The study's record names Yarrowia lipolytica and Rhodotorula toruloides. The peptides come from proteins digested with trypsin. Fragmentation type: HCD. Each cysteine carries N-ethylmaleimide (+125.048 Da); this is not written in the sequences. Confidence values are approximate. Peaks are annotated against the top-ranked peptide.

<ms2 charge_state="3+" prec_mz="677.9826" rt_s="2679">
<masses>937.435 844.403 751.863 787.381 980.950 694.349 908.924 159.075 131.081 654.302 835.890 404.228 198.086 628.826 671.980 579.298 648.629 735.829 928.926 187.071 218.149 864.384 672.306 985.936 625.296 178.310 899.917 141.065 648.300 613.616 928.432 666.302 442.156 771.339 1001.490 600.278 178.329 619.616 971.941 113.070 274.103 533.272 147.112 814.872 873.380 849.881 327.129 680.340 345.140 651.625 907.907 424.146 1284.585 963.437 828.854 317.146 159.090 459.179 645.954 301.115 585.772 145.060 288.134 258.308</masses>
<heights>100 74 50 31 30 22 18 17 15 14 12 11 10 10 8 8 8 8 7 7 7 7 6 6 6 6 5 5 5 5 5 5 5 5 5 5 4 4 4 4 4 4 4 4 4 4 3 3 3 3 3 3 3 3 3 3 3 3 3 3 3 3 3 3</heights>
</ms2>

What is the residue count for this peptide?
18 residues.

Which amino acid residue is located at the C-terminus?
K = lysine.

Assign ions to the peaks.
937.435	y16(2+)
844.403	y14(2+)
751.863	y12(2+)
787.381	y13(2+)
980.950	y17(2+)
694.349	y11(2+)
908.924	y15(2+)
159.075	b2
131.081	a2
654.302	y17(3+)
835.890	y14-NH3(2+)
404.228	y3
198.086	b3-H2O
628.826	y10(2+)
671.980	precursor-H2O(3+)
579.298	y9(2+)
928.926	y16-NH3(2+)
187.071	int(GE)
218.149	y2
672.306	precursor-NH3(3+)
625.296	y16(3+)
899.917	y15-H2O(2+)
141.065	b2-H2O
928.432	y16-H2O(2+)
442.156	b5-NH3
1001.490	y8
971.941	y17-H2O(2+)
274.103	int(SGE)
533.272	y4
147.112	y1
327.129	b4-H2O
680.340	y5
345.140	b4
317.146	a4
159.090	imm. W
459.179	b5
301.115	int(GEN)
145.060	int(SG)

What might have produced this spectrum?
ASGENADMVRPSHFEWAK
Confidence in the match: confident